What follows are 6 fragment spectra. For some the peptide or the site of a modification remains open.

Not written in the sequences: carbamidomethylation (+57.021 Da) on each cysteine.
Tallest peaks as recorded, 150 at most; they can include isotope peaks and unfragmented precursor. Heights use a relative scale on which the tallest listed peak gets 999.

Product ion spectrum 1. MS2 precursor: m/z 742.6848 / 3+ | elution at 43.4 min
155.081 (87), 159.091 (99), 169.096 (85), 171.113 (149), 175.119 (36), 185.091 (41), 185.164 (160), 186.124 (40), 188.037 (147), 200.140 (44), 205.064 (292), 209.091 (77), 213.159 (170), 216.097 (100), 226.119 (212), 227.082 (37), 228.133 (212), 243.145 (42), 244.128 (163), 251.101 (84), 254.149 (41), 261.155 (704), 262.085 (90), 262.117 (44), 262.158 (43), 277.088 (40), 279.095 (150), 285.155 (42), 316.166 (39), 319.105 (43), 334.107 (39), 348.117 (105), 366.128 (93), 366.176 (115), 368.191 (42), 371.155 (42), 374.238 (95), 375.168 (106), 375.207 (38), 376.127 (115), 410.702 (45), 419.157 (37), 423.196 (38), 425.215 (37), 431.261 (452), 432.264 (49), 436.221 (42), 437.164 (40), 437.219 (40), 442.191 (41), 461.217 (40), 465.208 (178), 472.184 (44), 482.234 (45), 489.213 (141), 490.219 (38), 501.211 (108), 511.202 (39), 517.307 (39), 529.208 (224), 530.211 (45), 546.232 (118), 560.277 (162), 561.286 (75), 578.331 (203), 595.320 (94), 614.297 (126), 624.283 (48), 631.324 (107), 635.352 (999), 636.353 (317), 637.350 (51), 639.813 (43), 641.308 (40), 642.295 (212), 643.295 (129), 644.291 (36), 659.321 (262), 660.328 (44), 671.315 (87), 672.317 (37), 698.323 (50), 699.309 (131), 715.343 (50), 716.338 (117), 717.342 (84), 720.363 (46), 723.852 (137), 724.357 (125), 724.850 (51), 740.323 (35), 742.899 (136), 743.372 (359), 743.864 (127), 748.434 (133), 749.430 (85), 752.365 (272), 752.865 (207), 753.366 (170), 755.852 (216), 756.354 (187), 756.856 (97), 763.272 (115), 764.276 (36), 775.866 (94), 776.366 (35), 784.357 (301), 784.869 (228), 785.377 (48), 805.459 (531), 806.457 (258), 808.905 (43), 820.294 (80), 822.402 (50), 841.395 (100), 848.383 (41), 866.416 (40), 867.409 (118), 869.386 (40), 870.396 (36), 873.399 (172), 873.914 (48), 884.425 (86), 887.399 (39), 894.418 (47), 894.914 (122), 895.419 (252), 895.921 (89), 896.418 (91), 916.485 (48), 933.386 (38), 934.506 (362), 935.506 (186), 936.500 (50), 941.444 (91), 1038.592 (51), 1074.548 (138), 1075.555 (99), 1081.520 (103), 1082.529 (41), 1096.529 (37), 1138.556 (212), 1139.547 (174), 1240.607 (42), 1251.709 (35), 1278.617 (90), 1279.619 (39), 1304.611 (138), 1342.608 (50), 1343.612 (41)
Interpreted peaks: y2 +NK (261.155) | y3 +I (374.238) | y4 +G (431.261) | y5 +F (578.331) | y6 +G (635.352) | y7 +I (748.434) | y8 +G (805.459) | y9 +E (934.506) | y13 (1342.608) | y15^2 +PA (755.852) | y16^2 +G (784.357) | b2 +GI (171.113) | b3 +G (228.133) | b4 +M[Oxidation] (375.168) | b6 +GN (546.232) | b7 +I (659.321) | b8 +G (716.338) | b10 +PA (884.425) | b11 +G (941.444) | y2-H2O (243.145) | y2-NH3 (244.128) | y9-H2O (916.485) | b5-CH4SO (368.191) | b6-CH4SO (482.234) | b6-NH3 (529.208) | b7-CH4SO (595.320) | b7-H2O (641.308) | b7-NH3 (642.295) | b8-H2O (698.323) | b8-NH3 (699.309) | b10-H2O (866.416) | b10-NH3 (867.409) | a3 (200.140) | a7 (631.324) | int GP (155.081) | int PA (169.096) | int GM[Oxidation] (205.064) | int GPA (226.119) | int GM[Oxidation]G (262.085) | int GFG (262.117) | int GNI (285.155) | int M[Oxidation]GN (319.105) | int GM[Oxidation]GN (376.127) | y2 iso1 (262.158) | y4 iso1 (432.264) | b6-NH3 iso1 (530.211) | y6 iso1 (636.353) | b7-NH3 iso1 (643.295) | b7 iso1 (660.328) | b8 iso1 (717.342) | y15^2 iso1 (756.354) | y15^2 iso2 (756.856) | y8 iso1 (806.457) | y9 iso1 (935.506) | y13 iso1 (1343.612)
Putative peptide: GIGM[Oxidation]GNIGPAGMGM[Dioxidation]EGIGFGINK
Confidence: low
Alternative assignments: GIGM[Oxidation]GNIGPAGM[Dioxidation]GMEGIGFGINK (low)
Too few site-determining ions to place the modification firmly.

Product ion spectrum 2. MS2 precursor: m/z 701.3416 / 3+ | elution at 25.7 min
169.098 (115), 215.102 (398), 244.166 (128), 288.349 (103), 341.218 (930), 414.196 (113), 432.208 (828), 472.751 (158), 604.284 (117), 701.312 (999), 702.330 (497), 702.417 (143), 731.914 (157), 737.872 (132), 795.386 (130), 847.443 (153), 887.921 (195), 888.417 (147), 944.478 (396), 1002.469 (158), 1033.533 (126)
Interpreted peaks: y2 +PK (244.166) | y3 +P (341.218) | y8 (847.443) | y9^2 +P (472.751) | y14^2 (737.872) | y15^2 +N[Deamidated] (795.386) | y17^2 +GQ (887.921) | b2 +VD (215.102) | int DLGQ (414.196) | int PPNASH (604.284) | y17^2 iso1 (888.417)
Putative peptide: VDLGQN[Deamidated]GEEKSPPNASHPPK
Confidence: high
Alternative assignments: n/a

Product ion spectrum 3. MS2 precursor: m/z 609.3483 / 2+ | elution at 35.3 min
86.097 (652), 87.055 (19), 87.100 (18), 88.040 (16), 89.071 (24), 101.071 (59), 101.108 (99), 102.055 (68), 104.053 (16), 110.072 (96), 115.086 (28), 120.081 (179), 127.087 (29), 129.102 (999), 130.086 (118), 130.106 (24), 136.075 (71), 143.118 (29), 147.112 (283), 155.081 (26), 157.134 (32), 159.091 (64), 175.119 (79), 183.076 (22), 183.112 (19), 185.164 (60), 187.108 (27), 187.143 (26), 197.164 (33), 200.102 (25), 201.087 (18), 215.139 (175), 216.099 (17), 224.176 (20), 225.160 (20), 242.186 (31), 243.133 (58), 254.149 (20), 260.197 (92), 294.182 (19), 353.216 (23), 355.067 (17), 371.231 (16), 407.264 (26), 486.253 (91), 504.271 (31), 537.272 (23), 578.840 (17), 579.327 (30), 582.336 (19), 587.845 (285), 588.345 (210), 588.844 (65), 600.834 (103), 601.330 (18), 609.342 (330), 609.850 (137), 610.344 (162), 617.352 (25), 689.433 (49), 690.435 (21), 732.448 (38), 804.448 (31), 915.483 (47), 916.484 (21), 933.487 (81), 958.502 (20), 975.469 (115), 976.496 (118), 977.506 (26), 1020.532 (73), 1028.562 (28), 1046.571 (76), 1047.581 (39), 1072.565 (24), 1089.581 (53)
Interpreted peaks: y1 +K (147.112) | y2 +L (260.197) | y3 +F (407.264) | y6 +GPK[Carbamyl] (732.448) | y8 +ED (976.496) | y9 +L (1089.581) | b2 +KL (242.186) | b3 +E (371.231) | b4 +D (486.253) | b8 (958.502) | y1-H2O (129.102) | y1-NH3 (130.086) | y9-NH3 (1072.565) | b2-H2O (224.176) | b2-NH3 (225.160) | b3-H2O (353.216) | a1 (101.108) | precursor-NH3^2 (600.834) | precursor^2 (609.342) | imm(L/I) (86.097) | imm(D) (88.040) | imm(E) (102.055) | imm(F) (120.081) | imm(L/I) iso1 (87.100) | y1-H2O iso1 (130.106) | y8 iso1 (977.506)
Putative peptide: KLEDGPK[Carbamyl]FLK
Confidence: high
Alternative assignments: n/a

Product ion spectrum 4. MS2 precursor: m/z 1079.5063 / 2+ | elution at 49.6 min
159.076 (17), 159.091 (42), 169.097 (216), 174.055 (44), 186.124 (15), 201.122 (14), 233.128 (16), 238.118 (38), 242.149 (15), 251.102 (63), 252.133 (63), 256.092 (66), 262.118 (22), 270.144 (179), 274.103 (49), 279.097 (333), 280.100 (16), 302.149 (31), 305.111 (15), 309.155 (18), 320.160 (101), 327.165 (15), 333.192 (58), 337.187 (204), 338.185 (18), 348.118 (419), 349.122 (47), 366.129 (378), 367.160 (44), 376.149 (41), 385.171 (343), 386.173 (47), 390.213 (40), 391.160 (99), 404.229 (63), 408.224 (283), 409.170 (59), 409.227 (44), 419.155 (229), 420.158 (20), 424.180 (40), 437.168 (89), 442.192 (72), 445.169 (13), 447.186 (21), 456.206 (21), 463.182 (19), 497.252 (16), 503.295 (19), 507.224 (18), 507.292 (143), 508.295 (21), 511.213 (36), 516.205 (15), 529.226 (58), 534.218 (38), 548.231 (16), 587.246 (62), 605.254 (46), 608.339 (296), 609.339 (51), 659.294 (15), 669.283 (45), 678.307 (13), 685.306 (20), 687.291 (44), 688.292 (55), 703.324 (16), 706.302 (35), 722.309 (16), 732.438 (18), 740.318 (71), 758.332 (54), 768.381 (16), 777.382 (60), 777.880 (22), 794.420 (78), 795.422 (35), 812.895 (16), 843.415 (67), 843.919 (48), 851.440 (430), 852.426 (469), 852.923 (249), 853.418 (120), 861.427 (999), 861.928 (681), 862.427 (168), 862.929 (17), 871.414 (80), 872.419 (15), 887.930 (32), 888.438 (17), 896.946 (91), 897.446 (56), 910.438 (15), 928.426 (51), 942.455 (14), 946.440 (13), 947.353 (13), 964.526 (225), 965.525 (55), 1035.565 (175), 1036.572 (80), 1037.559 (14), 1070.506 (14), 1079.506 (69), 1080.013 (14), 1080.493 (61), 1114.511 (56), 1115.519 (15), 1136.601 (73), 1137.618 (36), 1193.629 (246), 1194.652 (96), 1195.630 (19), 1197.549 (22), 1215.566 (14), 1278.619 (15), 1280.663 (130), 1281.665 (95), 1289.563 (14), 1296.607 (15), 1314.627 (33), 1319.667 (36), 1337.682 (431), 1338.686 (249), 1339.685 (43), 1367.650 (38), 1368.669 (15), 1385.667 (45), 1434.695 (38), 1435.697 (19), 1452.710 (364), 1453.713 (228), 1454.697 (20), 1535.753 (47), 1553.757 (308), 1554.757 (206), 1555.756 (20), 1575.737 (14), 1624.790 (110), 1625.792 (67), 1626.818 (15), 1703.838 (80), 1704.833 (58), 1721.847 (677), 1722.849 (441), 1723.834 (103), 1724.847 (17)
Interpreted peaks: y2 +W[Trp->Kynurenin]K (337.187) | y3 +A (408.224) | y4 +V (507.292) | y5 +T (608.339) | y6 +W (794.420) | y7 +G (851.440) | y8 +L (964.526) | y9 +A (1035.565) | y10 +T (1136.601) | y11 +G (1193.629) | y12 +S (1280.663) | y13 +G (1337.682) | y14 +D (1452.710) | y15 +T (1553.757) | y15^2 (777.382) | y16 +A (1624.790) | y16^2 (812.895) | y17 +P (1721.847) | y17^2 (861.427) | y18^2 +A (896.946) | b2 +YD (279.097) | b3 +S (366.129) | b4 +A (437.168) | b5 +P (534.218) | b6 +A (605.254) | b7 +T (706.302) | y2-NH3 (320.160) | y3-H2O (390.213) | y13-H2O (1319.667) | y14-H2O (1434.695) | y15-H2O (1535.753) | y15-H2O^2 (768.381) | y17-H2O (1703.838) | y17-H2O^2 (852.426) | b3-H2O (348.118) | b4-H2O (419.155) | b5-H2O (516.205) | b6-H2O (587.246) | b7-H2O (688.292) | b14-H2O (1289.563) | a2 (251.102) | a4 (409.170) | a7 (678.307) | precursor-H2O^2 (1070.506) | precursor^2 (1079.506) | int SA (159.076) | int AP (169.097) | int TV (201.122) | int ALG (242.149) | int PAT-H2O (252.133) | int DSA-H2O (256.092) | int AW[Trp->Kynurenin] (262.118) | int PAT (270.144) | int DSA (274.103) | int SAPA (327.165) | int PATD (385.171) | int PATDG (442.192) | int PATDGS (529.226) | imm(W) (159.091) | b2 iso1 (280.100) | b3-H2O iso1 (349.122) | int PATD iso1 (386.173) | y3 iso1 (409.227) | b4-H2O iso1 (420.158) | y4 iso1 (508.295) | y5 iso1 (609.339) | y15^2 iso1 (777.880) | y6 iso1 (795.422) | y17-H2O^2 iso1 (852.923) | y17-H2O^2 iso2 (853.418) | y17^2 iso1 (861.928) | y17^2 iso2 (862.427) | y17^2 iso3 (862.929) | y18^2 iso1 (897.446) | y8 iso1 (965.525) | y9 iso1 (1036.572) | precursor^2 iso1 (1080.013) | y12 iso1 (1281.665) | y13 iso1 (1338.686) | y13 iso2 (1339.685) | y14-H2O iso1 (1435.697) | y14 iso1 (1453.713) | y15 iso1 (1554.757) | y15 iso2 (1555.756) | y16 iso1 (1625.792) | y17-H2O iso1 (1704.833) | y17 iso1 (1722.849)
Putative peptide: YDSAPATDGSGTALGWTVAW[Trp->Kynurenin]K
Confidence: high
Alternative assignments: n/a

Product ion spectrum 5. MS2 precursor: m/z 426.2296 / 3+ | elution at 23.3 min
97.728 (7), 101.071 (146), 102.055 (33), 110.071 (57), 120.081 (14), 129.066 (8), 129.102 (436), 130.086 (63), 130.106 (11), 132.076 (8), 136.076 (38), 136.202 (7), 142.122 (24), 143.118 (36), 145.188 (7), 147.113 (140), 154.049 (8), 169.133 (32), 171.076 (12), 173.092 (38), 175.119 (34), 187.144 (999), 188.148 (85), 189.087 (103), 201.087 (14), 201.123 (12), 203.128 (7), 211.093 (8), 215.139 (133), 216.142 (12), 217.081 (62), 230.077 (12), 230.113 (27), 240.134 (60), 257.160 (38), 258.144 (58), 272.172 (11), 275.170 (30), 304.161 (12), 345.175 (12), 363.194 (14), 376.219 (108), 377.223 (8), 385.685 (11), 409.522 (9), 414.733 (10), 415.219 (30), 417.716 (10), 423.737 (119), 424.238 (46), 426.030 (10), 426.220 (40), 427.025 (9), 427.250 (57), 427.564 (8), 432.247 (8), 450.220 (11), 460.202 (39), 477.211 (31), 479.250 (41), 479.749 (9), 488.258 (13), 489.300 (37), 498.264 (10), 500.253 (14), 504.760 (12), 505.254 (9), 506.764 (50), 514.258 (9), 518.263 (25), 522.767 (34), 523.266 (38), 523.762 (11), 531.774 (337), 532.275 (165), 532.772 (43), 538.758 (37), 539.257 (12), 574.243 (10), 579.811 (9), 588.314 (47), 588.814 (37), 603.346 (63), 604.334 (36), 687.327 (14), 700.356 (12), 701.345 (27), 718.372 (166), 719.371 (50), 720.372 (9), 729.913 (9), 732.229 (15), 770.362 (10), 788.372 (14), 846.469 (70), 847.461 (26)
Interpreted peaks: y1 +K (147.113) | y2 +Q (275.170) | y3 +T (376.219) | y4 +I (489.300) | y5 +N (603.346) | y6 +N[Deamidated] (718.372) | y7 +K (846.469) | y7^2 (423.737) | y8^2 +E (488.258) | y9^2 +S (531.774) | y10^2 +L (588.314) | b2 +TL (215.139) | b7 (788.372) | y1-H2O (129.102) | y1-NH3 (130.086) | y2-H2O (257.160) | y2-NH3 (258.144) | y6-H2O (700.356) | y6-NH3 (701.345) | y7-H2O^2 (414.733) | y7-NH3^2 (415.219) | y8-H2O^2 (479.250) | y9-H2O^2 (522.767) | y9-NH3^2 (523.266) | b7-H2O (770.362) | b7-H2O^2 (385.685) | a2 (187.144) | int SE-CO (189.087) | int LS (201.123) | int SE (217.081) | int N[Deamidated]N (230.077) | int TQ (230.113) | int SEK (345.175) | int SEKN[Deamidated] (460.202) | imm(Q) (101.071) | imm(E) (102.055) | y1-H2O iso1 (130.106) | a2 iso1 (188.148) | b2 iso1 (216.142) | y3 iso1 (377.223) | y7^2 iso1 (424.238) | y8-H2O^2 iso1 (479.749) | y9^2 iso1 (532.275) | y9^2 iso2 (532.772) | y10^2 iso1 (588.814) | y6 iso1 (719.371) | y6 iso2 (720.372)
Putative peptide: TLSEKN[Deamidated]NITQK
Confidence: moderate
Alternative assignments: TLSEKNN[Deamidated]ITQK (very low)
Too few site-determining ions to place the modification firmly.

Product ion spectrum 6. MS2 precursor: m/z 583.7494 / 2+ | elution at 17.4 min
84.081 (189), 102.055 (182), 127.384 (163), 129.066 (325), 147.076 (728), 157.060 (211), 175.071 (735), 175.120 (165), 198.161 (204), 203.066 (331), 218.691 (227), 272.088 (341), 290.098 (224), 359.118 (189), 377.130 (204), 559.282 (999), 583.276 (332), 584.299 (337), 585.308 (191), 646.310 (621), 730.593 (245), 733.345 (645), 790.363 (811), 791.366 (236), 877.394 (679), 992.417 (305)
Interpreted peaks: y1 +R (175.120) | y5 (559.282) | y6 +S (646.310) | y7 +S (733.345) | y8 +G (790.363) | y9 +S (877.394) | y10 +D (992.417) | b2 +SS (175.071) | b3 +D (290.098) | b4 +S (377.130) | b2-H2O (157.060) | b3-H2O (272.088) | b4-H2O (359.118) | a2 (147.076) | int SD (203.066) | imm(E) (102.055) | y8 iso1 (791.366)
Putative peptide: SSDSGSSPASER
Confidence: very high
Alternative assignments: n/a

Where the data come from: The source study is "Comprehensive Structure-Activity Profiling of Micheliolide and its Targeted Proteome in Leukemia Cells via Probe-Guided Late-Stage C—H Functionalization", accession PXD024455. The sample was taken from Homo sapiens. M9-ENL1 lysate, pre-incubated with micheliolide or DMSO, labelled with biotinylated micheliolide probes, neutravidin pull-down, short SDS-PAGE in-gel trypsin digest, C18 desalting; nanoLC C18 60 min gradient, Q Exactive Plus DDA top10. Conditions of this sample: strain: M9-ENL1; material: cell lysate; extract: neutravidin pull-down with biotinylated micheliolide probe. Enzyme: trypsin. MS2 spectra: HCD, acquired on Q Exactive Plus.